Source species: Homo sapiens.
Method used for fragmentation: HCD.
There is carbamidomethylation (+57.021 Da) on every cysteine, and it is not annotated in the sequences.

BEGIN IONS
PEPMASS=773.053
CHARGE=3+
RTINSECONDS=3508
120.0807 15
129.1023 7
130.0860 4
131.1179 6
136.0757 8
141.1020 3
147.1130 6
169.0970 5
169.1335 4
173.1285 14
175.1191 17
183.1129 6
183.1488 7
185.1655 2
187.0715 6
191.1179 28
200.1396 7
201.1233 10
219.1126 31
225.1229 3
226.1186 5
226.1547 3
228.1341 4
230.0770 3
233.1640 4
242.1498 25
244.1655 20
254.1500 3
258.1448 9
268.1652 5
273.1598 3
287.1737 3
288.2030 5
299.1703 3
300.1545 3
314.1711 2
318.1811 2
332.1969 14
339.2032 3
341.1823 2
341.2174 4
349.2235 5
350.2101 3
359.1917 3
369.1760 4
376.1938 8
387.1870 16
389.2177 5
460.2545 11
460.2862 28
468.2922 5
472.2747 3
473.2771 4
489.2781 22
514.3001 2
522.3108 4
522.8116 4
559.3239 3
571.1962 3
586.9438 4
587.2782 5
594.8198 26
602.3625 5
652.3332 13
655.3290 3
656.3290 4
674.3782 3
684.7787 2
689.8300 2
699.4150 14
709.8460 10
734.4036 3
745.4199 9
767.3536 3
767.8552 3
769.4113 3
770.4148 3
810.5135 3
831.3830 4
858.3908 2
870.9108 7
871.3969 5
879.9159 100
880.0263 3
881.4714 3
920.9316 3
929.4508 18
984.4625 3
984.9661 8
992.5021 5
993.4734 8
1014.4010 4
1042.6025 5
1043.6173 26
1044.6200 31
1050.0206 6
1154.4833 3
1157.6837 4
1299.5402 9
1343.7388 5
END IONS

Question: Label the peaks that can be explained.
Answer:
175.1191 → y1
460.2862 → y4
674.3782 → y6
745.4199 → y7
594.8198 → y11 2+
652.3332 → y12 2+
709.8460 → y13 2+
767.3536 → y14 2+
831.3830 → y15 2+
879.9159 → y16 2+
993.4734 → y18 2+
1050.0206 → y19 2+
219.1126 → b2
332.1969 → b3
460.2545 → b4
559.3239 → b5
870.9108 → y16-H2O 2+
871.3969 → y16-NH3 2+
984.9661 → y18-NH3 2+
191.1179 → a2
187.0715 → internal DA
200.1396 → internal QV-CO
226.1186 → internal PQ
228.1341 → internal QV
242.1498 → internal IQ
341.2174 → internal IQV
387.1870 → internal TDAV
389.2177 → internal FIQ
571.1962 → internal PQDDD
120.0807 → Imm-F
767.8552 → y14 2+ isotope

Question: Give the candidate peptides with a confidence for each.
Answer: AFIQVPQDDDARTDAVDSVVR (prob. 0.99)

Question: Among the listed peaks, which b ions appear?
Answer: b2, b3, b4 and b5.

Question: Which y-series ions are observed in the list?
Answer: y1, y4, y6, y7, y11, y12, y13, y14, y15, y16, y18 and y19.